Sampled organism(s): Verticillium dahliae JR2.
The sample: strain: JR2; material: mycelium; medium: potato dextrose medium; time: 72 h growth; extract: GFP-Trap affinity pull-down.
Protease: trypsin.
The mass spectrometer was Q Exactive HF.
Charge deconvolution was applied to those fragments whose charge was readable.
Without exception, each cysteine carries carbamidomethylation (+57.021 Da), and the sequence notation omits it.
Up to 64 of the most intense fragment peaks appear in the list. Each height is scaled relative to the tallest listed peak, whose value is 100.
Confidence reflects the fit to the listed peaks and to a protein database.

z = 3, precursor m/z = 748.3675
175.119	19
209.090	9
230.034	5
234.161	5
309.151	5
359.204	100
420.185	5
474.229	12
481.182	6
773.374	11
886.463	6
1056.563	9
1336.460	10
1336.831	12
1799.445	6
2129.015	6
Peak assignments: y8++ (359.20) | int NSAF (420.19)
Proposed sequence: VNSAFVVCGFLGQM(+15.99)SGAAIGNK, probability 45%; or GGGPVEHHVVQVDCEKPDKR, probability 15%
More than one sequence is compatible with the scan.
Precursor neutral mass: 2242.081 Da